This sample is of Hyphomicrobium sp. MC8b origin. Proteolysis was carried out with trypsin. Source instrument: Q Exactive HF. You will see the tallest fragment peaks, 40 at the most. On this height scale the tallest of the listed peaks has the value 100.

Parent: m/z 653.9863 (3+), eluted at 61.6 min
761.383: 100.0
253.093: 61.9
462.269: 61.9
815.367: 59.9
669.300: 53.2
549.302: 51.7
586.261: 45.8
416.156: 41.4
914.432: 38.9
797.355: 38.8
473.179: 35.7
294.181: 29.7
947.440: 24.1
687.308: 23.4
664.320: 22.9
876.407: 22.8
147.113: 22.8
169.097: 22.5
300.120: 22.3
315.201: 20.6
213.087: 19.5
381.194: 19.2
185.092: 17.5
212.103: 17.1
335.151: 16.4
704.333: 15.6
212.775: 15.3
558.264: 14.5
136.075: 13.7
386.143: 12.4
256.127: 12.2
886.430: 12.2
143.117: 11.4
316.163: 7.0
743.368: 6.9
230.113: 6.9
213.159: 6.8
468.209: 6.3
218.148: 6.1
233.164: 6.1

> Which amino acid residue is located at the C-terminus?
Lysine [K].

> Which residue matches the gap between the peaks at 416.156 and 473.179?
Measured gap 57.023 versus residue mass 57.021: a match to glycine (G).

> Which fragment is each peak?
imm. Y = 136.075; y1 = 147.113; PA internal = 169.097; SP internal = 185.092; TQ-H2O internal = 212.103; DP internal = 213.087; TQ internal = 230.113; b2 = 253.093; SPA internal = 256.127; y2 = 294.181; PDS internal = 300.120; PAF internal = 316.163; b6-H2O++ = 335.151; y7++ = 381.194; b3 = 416.156; y4 = 462.269; PDSPA internal = 468.209; b4 = 473.179; y5 = 549.302; a5 = 558.264; b5 = 586.261; b6-H2O = 669.300; b6 = 687.308; y7-H2O = 743.368; y7 = 761.383; b7-H2O = 797.355; b7 = 815.367; y8 = 876.407; b8 = 914.432; y9 = 947.440

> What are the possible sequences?
DHYGLTQVVADPDSPAFK
Conf.: 0.99

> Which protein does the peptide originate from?
Aspartate--tRNA(Asp/Asn) ligase (aspS, A0A1I7NQC1, Hyphomicrobium facile), residues 48 to 65.

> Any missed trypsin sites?
Missed sites: 0.

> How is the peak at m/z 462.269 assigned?
You are looking at y4 at m/z 462.269, which corresponds to the last 4 residues (PAFK), charge 1+.